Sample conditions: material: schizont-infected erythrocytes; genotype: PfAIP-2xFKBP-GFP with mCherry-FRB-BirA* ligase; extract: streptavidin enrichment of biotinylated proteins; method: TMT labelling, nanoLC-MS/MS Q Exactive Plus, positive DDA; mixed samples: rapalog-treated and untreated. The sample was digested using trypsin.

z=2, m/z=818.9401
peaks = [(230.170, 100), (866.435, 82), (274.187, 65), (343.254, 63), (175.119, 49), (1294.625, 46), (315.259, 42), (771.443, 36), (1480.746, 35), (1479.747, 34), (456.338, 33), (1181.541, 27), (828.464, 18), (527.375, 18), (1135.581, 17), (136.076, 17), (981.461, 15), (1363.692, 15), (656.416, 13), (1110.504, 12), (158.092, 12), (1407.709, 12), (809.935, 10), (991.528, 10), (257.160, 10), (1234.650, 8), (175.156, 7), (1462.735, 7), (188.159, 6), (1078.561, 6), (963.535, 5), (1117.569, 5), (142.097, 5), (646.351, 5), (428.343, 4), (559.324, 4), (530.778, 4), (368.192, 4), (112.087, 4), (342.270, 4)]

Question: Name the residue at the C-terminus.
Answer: Arginine [R].

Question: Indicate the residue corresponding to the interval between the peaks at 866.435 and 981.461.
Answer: Subtraction gives 115.026, which matches the residue mass of aspartate (D) (115.027).

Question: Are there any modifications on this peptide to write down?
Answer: Yes - a TMT 6/10/11-plex tag on the N-terminus.

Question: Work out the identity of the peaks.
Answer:
y1 +R	175.12
y2 +V	274.19
y5 +GVE	559.32
y6 +S	646.35
y8 +GY	866.44
y9 +D	981.46
y10 +E	1110.50
y11 +A	1181.54
y12 +L	1294.63
b1 +(+229.16)-I	343.25
b2 +L	456.34
b3 +A	527.38
b4 +E	656.42
b5 +D	771.44
b6 +G	828.46
b7 +Y	991.53
b8 +S	1078.56
b9 +G	1135.58
b10 +V	1234.65
b11 +E	1363.69
y1-NH3	158.09
y2-NH3	257.16
b9-H2O	1117.57
a1	315.26
a2	428.34
a7	963.54
precursor-H2O^2	809.94
immonium R-NH3	112.09
immonium Y	136.08
whole tag	230.17

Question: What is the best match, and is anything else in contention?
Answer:
1. (+229.16)-ILAEDGYSGVEVR - 0.99